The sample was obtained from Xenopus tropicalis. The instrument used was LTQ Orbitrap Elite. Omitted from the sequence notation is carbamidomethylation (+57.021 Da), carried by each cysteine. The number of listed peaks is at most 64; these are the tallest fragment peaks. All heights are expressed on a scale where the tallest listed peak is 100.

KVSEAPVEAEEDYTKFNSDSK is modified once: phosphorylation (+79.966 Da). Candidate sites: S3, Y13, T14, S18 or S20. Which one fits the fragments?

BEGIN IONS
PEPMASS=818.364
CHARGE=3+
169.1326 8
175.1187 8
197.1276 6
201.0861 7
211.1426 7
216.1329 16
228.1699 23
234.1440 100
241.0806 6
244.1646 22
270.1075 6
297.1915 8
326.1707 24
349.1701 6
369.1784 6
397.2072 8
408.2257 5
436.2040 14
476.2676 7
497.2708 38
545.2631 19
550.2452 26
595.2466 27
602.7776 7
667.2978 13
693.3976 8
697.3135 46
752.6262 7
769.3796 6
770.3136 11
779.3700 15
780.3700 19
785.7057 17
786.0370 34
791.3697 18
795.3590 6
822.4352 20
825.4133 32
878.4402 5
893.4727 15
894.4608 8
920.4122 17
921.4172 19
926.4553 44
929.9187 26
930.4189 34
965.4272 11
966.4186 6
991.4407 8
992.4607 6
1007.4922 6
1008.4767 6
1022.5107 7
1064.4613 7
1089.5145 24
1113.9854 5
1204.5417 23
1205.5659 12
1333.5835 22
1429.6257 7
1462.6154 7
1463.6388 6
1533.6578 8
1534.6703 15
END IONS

KVS(+79.97)EAPVEAEEDYTKFNSDSK, modified at S3. The ion evidence from b5+ at 595.2466, y16++ at 929.9187 and y9+ at 1089.5145 matches a modified S3 and not a modification on Y13. Agreement with b5+ at 595.2466, y8+ at 926.4553 and y16++ at 929.9187 is found for S3 but not for T14. The signal assigned to y6+ at 697.3135, y7+ at 825.4133 and y8+ at 926.4553 is compatible with S3 and not with S18.

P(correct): 99%
Marked peaks: 234.14 = y2+ | 697.31 = y6+ | 926.46 = y8+ | 497.27 = b5-H3PO4+ | 930.42 = y16++ iso1 | 786.04 = precursor-H3PO4+++ iso1 | 825.41 = y7+ | 595.25 = b5+ | 929.92 = y16++ | 550.25 = y5+ | 326.17 = internal PVE | 1089.51 = y9+ | 228.17 = b2+ | 1204.54 = y10+ | 1333.58 = y11+ | 822.44 = b8-H3PO4+ | 545.26 = y9++ | 921.42 = y16-NH3++ | 791.37 = b7+ | 785.71 = precursor-H3PO4+++ | 920.41 = b8+ | 216.13 = y2-H2O+ | 1534.67 = y13+ iso1 | 893.47 = b9-H3PO4+ | 436.20 = y4+ | 667.30 = y11++ | 965.43 = y17++ | 991.44 = b9+ | 1533.66 = y13+ | 397.21 = internal EAPV | 693.40 = b7-H3PO4+ | 894.46 = b9-H3PO4+ iso1 | 297.19 = b3-H3PO4+ | 169.13 = internal PV-CO | 1064.46 = y19-H3PO4++ | 1462.62 = y12+ | 1022.51 = b10-H3PO4+ | 602.78 = y10++ | 211.14 = b2-NH3+ | 1429.63 = b13-H3PO4+ | 201.09 = internal EA | 197.13 = internal PV | 349.17 = y3+ | 992.46 = b9+ iso1 | 1463.64 = y12+ iso1